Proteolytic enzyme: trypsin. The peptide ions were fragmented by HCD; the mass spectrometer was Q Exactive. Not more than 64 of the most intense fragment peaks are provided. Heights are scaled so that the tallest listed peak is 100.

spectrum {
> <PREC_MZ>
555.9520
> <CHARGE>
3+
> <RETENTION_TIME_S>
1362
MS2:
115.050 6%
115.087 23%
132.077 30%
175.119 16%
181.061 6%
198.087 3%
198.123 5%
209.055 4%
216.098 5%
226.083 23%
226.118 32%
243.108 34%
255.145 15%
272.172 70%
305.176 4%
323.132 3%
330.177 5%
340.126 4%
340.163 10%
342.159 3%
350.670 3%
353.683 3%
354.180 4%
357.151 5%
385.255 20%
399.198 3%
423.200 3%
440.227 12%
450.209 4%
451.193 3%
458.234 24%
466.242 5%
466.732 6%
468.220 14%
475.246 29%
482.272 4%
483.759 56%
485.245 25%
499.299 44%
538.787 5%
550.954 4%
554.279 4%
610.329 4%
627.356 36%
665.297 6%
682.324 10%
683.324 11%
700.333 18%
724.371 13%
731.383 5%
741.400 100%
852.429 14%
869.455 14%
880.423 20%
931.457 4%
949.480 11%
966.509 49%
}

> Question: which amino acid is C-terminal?
R, that is, arginine.

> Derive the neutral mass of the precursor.
1664.834 Da [(m/z − 1.00728) × 3].

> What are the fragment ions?
- 175.12: y1 +R
- 272.17: y2 +P
- 385.26: y3 +I
- 499.30: y4 +N
- 627.36: y5 +Q
- 741.40: y6 +N
- 869.46: y7 +Q
- 966.51: y8 +P
- 483.76: y8²⁺
- 243.11: b2 +NQ
- 485.25: b3 +K(gg)
- 700.33: b5 +SQ
- 350.67: b5²⁺
- 399.20: b6²⁺ +P
- 255.15: y2-NH3
- 482.27: y4-NH3
- 610.33: y5-NH3
- 724.37: y6-NH3
- 852.43: y7-NH3
- 949.48: y8-NH3
- 475.25: y8-NH3²⁺
- 226.08: b2-NH3
- 468.22: b3-NH3
- 682.32: b5-H2O
- 342.16: b5-NH3²⁺
- 198.09: int SQ-H2O
- 198.12: int QP-CO
- 216.10: int SQ
- 226.12: int QP
- 330.18: int K(gg)S
- 340.16: int PQN
- 357.15: int NQN
- 440.23: int QK(gg)S-H2O
- 458.23: int QK(gg)S

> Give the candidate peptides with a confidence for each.
NQK(gg)SQPQNQNIPR (firm, 99%)

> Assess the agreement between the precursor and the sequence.
The theoretical value, m/z 555.9520, yields a relative error of -0.1 ppm.

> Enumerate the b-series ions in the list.
b2, b3, b5 and b6.

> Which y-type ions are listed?
y1, y2, y3, y4, y5, y6, y7 and y8.

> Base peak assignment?
That's y6 at m/z 741.400, in other words the last 6 residues (NQNIPR), charge 1+.